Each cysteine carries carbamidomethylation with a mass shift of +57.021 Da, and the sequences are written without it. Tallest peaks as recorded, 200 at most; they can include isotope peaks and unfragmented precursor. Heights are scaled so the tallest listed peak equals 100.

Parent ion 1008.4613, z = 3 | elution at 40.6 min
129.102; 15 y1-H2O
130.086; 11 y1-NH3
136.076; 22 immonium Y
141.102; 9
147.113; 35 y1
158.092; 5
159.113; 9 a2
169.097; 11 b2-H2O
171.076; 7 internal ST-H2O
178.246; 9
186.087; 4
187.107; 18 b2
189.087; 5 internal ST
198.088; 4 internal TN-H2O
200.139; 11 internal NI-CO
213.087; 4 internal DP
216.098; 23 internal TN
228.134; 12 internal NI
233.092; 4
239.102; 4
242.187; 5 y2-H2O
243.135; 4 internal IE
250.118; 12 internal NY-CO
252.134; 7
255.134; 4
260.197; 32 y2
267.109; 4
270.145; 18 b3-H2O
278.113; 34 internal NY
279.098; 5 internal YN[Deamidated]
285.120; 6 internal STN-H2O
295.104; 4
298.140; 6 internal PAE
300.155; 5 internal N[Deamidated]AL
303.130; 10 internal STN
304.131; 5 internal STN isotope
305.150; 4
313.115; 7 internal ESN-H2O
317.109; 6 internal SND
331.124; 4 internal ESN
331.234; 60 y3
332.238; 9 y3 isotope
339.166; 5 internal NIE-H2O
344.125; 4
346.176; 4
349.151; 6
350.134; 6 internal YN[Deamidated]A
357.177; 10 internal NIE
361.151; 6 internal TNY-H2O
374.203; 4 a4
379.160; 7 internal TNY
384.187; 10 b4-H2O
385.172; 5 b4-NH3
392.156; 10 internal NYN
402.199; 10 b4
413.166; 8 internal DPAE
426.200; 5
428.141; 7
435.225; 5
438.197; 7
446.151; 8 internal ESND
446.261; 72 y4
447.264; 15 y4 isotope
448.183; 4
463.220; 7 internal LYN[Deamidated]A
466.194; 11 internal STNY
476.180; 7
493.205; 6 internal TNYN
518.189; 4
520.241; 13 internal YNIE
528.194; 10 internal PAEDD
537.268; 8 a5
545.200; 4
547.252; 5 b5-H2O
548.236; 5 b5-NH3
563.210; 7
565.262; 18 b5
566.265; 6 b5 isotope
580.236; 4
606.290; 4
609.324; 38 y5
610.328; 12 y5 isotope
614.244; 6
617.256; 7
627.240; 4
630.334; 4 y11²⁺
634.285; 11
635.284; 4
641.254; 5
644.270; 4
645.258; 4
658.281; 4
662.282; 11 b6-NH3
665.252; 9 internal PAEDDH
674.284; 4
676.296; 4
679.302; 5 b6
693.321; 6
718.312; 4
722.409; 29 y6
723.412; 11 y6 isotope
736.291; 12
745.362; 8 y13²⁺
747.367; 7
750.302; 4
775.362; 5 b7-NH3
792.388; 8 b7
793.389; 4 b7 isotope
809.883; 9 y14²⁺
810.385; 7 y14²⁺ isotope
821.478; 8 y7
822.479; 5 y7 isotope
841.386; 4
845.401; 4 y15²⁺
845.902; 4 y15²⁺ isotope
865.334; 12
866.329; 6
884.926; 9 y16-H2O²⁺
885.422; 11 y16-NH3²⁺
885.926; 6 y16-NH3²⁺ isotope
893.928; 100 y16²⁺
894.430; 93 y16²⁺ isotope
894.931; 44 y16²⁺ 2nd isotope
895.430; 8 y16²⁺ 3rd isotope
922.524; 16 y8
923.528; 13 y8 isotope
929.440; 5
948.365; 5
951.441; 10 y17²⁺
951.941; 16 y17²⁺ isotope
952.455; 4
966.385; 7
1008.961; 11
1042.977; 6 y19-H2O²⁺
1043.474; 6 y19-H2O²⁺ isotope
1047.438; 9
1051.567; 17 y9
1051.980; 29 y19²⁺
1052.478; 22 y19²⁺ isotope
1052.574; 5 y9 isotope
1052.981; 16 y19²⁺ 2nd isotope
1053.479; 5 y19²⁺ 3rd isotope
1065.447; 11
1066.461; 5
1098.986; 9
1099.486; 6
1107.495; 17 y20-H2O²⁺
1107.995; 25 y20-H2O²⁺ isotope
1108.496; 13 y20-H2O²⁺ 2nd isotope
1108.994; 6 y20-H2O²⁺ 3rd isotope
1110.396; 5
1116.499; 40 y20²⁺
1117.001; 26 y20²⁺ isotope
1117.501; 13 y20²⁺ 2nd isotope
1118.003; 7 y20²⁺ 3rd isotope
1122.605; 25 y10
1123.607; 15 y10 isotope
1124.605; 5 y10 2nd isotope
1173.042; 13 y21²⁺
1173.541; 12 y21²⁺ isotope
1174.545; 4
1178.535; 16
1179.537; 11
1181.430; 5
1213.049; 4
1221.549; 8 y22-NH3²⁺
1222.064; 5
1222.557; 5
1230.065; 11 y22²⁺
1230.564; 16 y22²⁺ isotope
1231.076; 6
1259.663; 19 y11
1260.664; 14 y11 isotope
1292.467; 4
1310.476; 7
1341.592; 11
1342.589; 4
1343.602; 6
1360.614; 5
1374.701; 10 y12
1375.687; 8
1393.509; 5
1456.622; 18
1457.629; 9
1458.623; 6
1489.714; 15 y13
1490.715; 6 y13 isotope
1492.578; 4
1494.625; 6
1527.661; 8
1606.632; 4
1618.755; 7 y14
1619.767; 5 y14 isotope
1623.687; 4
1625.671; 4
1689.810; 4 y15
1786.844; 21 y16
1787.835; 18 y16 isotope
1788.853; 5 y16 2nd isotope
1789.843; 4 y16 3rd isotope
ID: VSTNYNIESNDPAEDDHAETVLYN[Deamidated]ALK
Conf.: 0.99
Competing matches: nothing close
PTMs: deamidation on N24
Molecular formula: C129H195N33O51
Theoretical neutral mass: 3022.3680 Da
Error: -1.9 ppm
Share of listed intensity explained: 78%
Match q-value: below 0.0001
Observed mass: 3022.362 Da
Order not fixed by the main ion series: V1-S2, T3-N4, S9-N10

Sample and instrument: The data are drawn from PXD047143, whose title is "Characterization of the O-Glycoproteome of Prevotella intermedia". This sample is of Prevotella intermedia ATCC 25611 = DSM 20706 origin. Digestion enzyme: trypsin. Recorded on Orbitrap Fusion Lumos.